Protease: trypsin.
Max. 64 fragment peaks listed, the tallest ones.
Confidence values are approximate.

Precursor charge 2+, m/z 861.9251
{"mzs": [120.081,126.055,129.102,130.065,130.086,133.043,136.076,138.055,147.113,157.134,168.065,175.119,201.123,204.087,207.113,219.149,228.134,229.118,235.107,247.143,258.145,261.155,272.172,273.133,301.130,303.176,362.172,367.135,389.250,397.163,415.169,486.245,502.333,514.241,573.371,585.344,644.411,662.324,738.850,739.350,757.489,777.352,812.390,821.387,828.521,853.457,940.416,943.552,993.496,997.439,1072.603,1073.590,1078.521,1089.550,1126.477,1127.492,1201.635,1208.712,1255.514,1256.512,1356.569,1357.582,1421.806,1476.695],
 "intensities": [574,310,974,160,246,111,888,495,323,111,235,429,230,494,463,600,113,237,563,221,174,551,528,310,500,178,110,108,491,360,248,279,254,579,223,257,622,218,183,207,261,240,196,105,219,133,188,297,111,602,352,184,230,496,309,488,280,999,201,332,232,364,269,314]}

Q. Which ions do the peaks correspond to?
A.
- 147.113: y1 +K
- 261.155: y3 +GG
- 389.250: y4 +K
- 502.333: y5 +I
- 573.371: y6 +A
- 644.411: y7 +A
- 757.489: y8 +I
- 828.521: y9 +A
- 943.552: y10 +D
- 1072.603: y11 +E
- 1201.635: y12 +E
- 1476.695: y14 +DC(+57.02)
- 738.850: y14^2+
- 812.390: y15^2+ +F
- 247.143: b2 +VF
- 362.172: b3 +D
- 129.102: y1-H2O
- 130.086: y1-NH3
- 219.149: a2
- 120.081: immonium F
- 133.043: immonium C(cam)
- 739.350: y14^2+ isotope

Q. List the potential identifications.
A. {"VFDC(+57.02)EEDAIAAIKGGK": "confident, 99%"}

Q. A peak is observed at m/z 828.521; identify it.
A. The annotation at m/z 828.521 is y9, which stands for the last 9 residues (AIAAIKGGK), charge 1+.